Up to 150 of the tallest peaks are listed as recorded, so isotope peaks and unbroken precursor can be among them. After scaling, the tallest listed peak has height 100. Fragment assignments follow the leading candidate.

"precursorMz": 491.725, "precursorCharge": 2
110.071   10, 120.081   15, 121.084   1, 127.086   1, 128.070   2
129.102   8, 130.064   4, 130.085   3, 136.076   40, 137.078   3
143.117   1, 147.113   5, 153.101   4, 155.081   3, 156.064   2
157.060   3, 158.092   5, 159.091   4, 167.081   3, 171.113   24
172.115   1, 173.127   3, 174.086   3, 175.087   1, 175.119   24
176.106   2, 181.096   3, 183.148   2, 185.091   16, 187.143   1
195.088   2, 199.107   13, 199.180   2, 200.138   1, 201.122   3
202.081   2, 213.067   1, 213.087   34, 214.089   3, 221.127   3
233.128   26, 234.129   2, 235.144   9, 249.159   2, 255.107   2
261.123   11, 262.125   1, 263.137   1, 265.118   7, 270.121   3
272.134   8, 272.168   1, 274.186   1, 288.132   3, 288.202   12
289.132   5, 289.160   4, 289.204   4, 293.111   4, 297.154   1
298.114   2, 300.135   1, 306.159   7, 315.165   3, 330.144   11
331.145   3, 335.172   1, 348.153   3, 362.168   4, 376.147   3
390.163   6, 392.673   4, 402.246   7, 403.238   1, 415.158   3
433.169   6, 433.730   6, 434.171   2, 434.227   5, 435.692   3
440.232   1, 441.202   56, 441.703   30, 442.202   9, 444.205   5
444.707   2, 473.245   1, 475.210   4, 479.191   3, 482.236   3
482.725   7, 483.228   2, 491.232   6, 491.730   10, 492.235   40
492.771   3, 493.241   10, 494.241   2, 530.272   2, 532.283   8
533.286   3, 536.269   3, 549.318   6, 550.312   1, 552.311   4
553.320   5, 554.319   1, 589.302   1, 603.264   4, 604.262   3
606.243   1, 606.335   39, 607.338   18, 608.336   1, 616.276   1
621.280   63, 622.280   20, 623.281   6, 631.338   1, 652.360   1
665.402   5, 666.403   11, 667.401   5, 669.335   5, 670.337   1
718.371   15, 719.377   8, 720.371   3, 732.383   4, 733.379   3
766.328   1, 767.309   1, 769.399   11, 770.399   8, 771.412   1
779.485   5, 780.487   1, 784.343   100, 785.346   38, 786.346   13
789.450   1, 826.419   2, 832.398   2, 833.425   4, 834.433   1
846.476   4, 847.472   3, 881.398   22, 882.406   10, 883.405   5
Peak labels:
175.119,y1
306.159,y2
621.280,y4
784.343,y5
392.673,y5++
881.398,y6
441.202,y6++
199.107,b2
362.168,b3
158.092,y1-NH3
289.132,y2-NH3
475.210,y3-NH3
603.264,y4-H2O
766.328,y5-H2O
767.309,y5-NH3
181.096,b2-H2O
171.113,a2
482.725,parent-H2O++
233.128,internal PY-CO
261.123,internal PY
265.118,internal YE-CO
293.111,internal YE
390.163,internal PYE
479.191,internal YEW
136.076,imm. Y
159.091,imm. W
137.078,imm. Y isotope
172.115,a2 isotope
234.129,internal PY-CO isotope
262.125,internal PY isotope
441.703,y6++ isotope
442.202,y6++ 2nd isotope
483.228,parent-H2O++ isotope
604.262,y4-H2O isotope
622.280,y4 isotope
623.281,y4 2nd isotope
785.346,y5 isotope
786.346,y5 2nd isotope
882.406,y6 isotope
883.405,y6 2nd isotope
Suggested sequence: TPYEWMR
Certainty: 95%
Elemental formula: C45H63N11O12S; Theoretical neutral mass: 981.4378 Da; Matched intensity: 52%; Protein match: Homeobox protein CDX-1 (CDX1, P47902); Residues: 131-137

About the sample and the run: The specimen is from Homo sapiens. Fragmentation mode: HCD.